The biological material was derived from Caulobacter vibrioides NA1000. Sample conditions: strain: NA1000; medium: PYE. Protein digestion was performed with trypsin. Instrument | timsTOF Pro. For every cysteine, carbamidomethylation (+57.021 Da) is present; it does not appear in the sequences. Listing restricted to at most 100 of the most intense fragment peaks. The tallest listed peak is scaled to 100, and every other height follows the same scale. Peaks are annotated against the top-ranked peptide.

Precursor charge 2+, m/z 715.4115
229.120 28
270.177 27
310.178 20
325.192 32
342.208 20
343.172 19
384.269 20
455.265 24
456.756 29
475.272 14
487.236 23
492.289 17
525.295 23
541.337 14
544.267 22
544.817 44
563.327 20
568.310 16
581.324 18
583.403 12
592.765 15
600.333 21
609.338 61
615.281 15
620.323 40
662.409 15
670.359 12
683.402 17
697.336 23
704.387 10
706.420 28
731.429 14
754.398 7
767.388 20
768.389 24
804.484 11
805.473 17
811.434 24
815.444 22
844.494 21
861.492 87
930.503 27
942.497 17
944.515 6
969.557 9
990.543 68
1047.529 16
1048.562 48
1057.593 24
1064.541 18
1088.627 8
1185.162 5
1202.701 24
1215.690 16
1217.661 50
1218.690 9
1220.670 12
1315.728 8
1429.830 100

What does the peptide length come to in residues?
15 amino acid residues.

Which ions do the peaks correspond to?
[(492.289, "y4"), (563.327, "y5"), (804.484, "y8"), (861.492, "y9"), (990.543, "y10"), (1217.661, "y13"), (609.338, "y13²⁺"), (270.177, "b3"), (754.398, "b9"), (475.272, "y4-NH3"), (600.333, "y13-H2O²⁺"), (706.420, "precursor-H2O²⁺")]

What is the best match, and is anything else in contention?
VIGLGEGGALAFGLR
Match confidence: 0.99